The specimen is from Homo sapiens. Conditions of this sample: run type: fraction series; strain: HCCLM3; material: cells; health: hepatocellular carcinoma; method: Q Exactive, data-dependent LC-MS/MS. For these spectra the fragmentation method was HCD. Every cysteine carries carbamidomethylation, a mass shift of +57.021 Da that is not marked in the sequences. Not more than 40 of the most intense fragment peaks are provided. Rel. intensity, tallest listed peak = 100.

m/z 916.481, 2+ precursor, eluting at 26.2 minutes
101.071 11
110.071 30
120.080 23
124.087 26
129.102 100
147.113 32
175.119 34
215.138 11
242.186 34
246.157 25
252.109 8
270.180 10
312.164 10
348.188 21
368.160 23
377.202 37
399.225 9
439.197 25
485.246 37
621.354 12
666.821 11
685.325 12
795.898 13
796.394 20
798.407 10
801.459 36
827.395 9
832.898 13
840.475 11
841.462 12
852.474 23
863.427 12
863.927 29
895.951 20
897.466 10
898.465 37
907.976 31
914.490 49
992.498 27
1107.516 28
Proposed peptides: {"LKLEQIDGHIAEHNSK": 0.99}
PTMs: none | Backbone bonds with an ion: 8 of 15 | Taxon: Homo sapiens
Labelled peaks:
101.071 11 immonium Q
110.071 30 immonium H
120.080 23 n/a
124.087 26 n/a
129.102 100 y1-H2O+
147.113 32 y1+
175.119 34 n/a
215.138 11 n/a
242.186 34 b2+
246.157 25 n/a
252.109 8 n/a
270.180 10 n/a
312.164 10 n/a
348.188 21 y3+
368.160 23 n/a
377.202 37 n/a
399.225 9 n/a
439.197 25 n/a
485.246 37 y4+
621.354 12 n/a
666.821 11 n/a
685.325 12 y6+
795.898 13 y14++
796.394 20 y14++ M+1
798.407 10 y7+
801.459 36 n/a
827.395 9 n/a
832.898 13 n/a
840.475 11 b7+
841.462 12 n/a
852.474 23 n/a
863.427 12 n/a
863.927 29 n/a
895.951 20 n/a
897.466 10 n/a
898.465 37 n/a
907.976 31 precursor-NH3++
914.490 49 n/a
992.498 27 y9+
1107.516 28 y10+